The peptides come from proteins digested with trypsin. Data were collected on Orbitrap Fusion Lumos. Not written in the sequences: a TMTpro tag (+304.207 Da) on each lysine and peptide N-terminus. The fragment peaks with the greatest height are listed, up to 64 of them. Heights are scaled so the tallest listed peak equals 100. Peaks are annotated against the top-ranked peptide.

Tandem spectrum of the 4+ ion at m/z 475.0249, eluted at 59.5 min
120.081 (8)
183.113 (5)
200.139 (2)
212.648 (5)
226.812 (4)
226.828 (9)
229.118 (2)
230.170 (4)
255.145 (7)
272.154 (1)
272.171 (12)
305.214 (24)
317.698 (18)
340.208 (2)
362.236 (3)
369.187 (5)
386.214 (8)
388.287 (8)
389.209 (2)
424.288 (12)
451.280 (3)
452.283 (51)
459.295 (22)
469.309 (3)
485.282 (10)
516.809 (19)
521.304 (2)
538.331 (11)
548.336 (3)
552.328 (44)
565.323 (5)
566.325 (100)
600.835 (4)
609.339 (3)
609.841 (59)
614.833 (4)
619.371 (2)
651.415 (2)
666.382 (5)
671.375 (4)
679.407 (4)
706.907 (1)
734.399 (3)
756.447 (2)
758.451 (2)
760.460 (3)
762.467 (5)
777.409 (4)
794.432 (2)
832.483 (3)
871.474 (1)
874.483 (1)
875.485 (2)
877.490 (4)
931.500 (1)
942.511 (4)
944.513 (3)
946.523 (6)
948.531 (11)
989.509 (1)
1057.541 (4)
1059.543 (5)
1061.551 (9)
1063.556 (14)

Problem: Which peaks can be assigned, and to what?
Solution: [(272.171, "y2 +PR"), (386.214, "y3 +N"), (485.282, "y4 +V"), (459.295, "y5^2+ +K"), (516.809, "y6^2+ +D"), (552.328, "y7^2+ +A"), (609.841, "y8^2+ +D"), (666.382, "y9^2+ +I"), (452.283, "b1 +F"), (566.325, "b2 +N"), (679.407, "b3 +I"), (794.432, "b4 +D"), (706.907, "b7^2+ +ADK"), (255.145, "y2-NH3"), (369.187, "y3-NH3"), (600.835, "y8-H2O^2+"), (777.409, "b4-NH3"), (424.288, "a1"), (538.331, "a2"), (651.415, "a3"), (229.118, "int(ID)"), (548.336, "int(DK)"), (619.371, "int(ADK)"), (734.399, "int(DADK)"), (120.081, "imm(F)"), (305.214, "cleaved tag")]

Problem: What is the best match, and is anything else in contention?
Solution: FNIDADKVNPR (prob. 0.99)

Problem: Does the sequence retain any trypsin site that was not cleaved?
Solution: 1 missed, following K7.

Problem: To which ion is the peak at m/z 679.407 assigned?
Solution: m/z 679.407: b3, the first 3 residues (FNI), charge 1+.